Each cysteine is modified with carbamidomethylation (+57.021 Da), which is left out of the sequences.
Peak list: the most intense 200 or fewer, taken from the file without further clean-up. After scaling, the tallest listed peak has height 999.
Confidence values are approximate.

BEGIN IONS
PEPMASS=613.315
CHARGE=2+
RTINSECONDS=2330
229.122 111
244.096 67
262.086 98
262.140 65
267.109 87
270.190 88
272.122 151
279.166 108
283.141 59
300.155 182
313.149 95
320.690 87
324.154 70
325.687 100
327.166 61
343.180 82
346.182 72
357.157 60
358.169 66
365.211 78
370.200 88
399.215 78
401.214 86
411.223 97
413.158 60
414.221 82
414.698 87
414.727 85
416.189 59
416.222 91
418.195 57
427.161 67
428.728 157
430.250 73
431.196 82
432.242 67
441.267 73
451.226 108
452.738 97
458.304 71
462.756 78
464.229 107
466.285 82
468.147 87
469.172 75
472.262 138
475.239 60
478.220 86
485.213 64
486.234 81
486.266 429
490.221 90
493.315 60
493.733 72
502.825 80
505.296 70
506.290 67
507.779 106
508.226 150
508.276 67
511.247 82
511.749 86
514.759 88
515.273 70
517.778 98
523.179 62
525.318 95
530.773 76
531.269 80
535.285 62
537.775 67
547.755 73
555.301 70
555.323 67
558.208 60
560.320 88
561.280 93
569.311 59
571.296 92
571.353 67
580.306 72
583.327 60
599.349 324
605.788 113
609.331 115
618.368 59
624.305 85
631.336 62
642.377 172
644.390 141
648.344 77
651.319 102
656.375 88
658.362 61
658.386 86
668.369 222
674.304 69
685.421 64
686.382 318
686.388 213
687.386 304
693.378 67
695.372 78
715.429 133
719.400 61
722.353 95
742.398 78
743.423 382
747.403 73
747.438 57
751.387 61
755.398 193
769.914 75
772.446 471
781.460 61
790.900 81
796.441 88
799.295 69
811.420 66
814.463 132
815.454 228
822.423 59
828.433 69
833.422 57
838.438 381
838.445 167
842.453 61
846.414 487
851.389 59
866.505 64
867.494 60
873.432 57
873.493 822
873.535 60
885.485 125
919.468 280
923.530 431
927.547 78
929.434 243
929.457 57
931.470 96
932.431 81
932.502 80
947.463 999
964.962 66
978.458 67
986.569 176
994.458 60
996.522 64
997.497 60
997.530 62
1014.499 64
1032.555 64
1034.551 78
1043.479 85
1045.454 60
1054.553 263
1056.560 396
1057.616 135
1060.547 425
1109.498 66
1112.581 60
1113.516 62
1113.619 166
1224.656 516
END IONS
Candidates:
#1 LRTDLSCTLF	99%
Chemical formula: C53H88N14O17S
Calculated mass: 1224.6173 Da
Intensity explained: 21%
Bond coverage: 7 of 9
Protein match: PKHD-type hydroxylase CC_0027 (CC_0027, Q9AC39)
Taxon: Caulobacter vibrioides
Peak identities:
* 279.166 = y2 +LF
* 270.190 = b2 +LR
* 486.266 = b4 +TD
* 599.349 = b5 +L
* 686.382 = b6 +S
* 846.414 = b7 +C
* 947.463 = b8 +T
* 1060.547 = b9 +L
* 530.773 = b9^2
* 722.353 = y6-H2O
* 668.369 = b6-H2O
* 414.698 = b7-H2O^2
* 929.434 = b8-H2O
* 571.353 = a5
* 658.386 = a6
* 919.468 = a8

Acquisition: The sample material stems from Caulobacter vibrioides NA1000. Experimental condition: strain: NA1000; material: whole cells. Protease: trypsin. The peptides were measured on timsTOF Pro.